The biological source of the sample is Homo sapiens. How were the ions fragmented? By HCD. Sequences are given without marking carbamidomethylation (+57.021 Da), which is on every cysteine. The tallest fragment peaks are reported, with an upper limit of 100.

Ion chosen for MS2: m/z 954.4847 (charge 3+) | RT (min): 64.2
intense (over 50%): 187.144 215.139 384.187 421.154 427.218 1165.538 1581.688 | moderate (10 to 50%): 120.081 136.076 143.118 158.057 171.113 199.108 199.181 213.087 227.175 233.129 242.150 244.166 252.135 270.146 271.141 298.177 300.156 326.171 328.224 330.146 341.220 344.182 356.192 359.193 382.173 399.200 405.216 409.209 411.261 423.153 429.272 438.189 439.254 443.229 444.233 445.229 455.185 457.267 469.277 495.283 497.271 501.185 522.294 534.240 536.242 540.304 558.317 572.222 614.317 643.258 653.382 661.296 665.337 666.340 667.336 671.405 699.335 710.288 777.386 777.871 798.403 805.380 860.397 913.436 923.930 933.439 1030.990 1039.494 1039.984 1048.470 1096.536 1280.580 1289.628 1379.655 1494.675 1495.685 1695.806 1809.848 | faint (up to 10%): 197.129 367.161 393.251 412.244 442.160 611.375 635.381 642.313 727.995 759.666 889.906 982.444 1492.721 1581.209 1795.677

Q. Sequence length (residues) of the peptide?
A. 26 residues in total.

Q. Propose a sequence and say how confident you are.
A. TLETLLLPTANISDVDPAHAQHYQDV (99%)

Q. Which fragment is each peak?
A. 187.14 = a2, 215.14 = b2, 1165.54 = y10, 384.19 = int. PTAN, 1581.69 = y14, 427.22 = b4-H2O, 540.30 = b5-H2O, 344.18 = b3, 326.17 = b3-H2O, 661.30 = y5, 653.38 = b6-H2O, 445.23 = b4, 328.22 = int. TLL, 1039.49 = y19^2, 270.15 = int. PTA, 1280.58 = y11, 136.08 = Imm-Y, 1379.66 = y12, 457.27 = int. LETL, 558.32 = b5, 252.14 = int. PTA-H2O, 671.41 = b6, 1030.99 = y19-NH3^2, 860.40 = y7, 1495.69 = y13 isotope, 1494.68 = y13, 982.44 = y18-NH3^2, 197.13 = b2-H2O, 642.31 = int. PAHAQH

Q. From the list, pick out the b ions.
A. b2, b3, b4, b5 and b6.